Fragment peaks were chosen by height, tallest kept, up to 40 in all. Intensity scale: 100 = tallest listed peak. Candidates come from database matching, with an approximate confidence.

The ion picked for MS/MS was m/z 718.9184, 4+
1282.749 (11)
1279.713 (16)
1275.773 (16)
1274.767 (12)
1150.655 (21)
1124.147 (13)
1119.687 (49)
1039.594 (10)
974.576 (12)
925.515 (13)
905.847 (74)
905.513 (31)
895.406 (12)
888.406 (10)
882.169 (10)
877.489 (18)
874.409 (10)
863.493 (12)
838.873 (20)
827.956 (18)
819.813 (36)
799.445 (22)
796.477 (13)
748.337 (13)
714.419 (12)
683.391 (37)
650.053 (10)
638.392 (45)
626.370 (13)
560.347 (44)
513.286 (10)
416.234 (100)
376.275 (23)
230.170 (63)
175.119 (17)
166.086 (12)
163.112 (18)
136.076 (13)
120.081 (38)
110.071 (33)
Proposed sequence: (+229.16)-ADPLGLEAEK(+229.16)DGVPVFK(+229.16)FPR
Posterior probability: 0.99
Modified residues: a TMT 6/10/11-plex tag on the N-terminus, a TMT 6/10/11-plex tag on K10 and a TMT 6/10/11-plex tag on K17
Theoretical neutral mass: 2871.6467 Da
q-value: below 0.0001
Order taken from the database: A1-D2, A8-D11, P14-P19
Annotation: 120.081 = immonium F, 175.119 = y1, 230.170 = whole tag, 416.234 = b2, 513.286 = b3, 560.347 = y7++, 626.370 = b4, 638.392 = y9++, 650.053 = y13+++, 683.391 = b5, 714.419 = precursor-H2O++++, 796.477 = b6, 799.445 = b11++, 819.813 = y18+++, 827.956 = b12++, 877.489 = b13++, 925.515 = b7, 974.576 = y13++, 1119.687 = y7, 1124.147 = y16++, 1275.773 = y9

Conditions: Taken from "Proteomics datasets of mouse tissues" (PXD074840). The sample originates from Mus musculus. Experimental condition: strain: C57BL/6N; sex: male and female mixed in TMT set. The enzyme used for digestion was trypsin. Fragmentation by HCD; spectra measured on Orbitrap Exploris 240.